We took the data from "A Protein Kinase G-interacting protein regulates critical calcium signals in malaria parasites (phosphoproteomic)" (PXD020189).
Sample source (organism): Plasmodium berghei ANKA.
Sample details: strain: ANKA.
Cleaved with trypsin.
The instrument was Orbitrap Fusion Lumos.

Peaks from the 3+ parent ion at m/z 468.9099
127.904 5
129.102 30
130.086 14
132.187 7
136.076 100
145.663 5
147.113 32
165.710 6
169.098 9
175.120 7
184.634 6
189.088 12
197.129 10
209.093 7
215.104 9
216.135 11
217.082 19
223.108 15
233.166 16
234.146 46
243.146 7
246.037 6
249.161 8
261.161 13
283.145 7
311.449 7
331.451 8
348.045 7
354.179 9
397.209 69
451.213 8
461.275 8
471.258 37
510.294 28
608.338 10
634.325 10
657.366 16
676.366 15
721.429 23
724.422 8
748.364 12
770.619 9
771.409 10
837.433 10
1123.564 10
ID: NKEVYNFIYSK
Confidence: confident, 99%
Precursor mass error: -0.5 ppm | Intensity explained: 64% | Cleavages seen: 8 of 10 | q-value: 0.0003 | Protein: Uncharacterized protein (PBANKA_0307100, A0A509AH36) | Taxon: Plasmodium berghei | Order taken from the database: N1-K2, E3-V4
Peak labels:
147.113 → y1
234.146 → y2
397.209 → y3
510.294 → y4
657.366 → y5
771.409 → y6
243.146 → b2
471.258 → b4
634.325 → b5
748.364 → b6
129.102 → y1-H2O
130.086 → y1-NH3
216.135 → y2-H2O
354.179 → b3-H2O
233.166 → internal FI-CO
261.161 → internal FI
136.076 → imm(Y)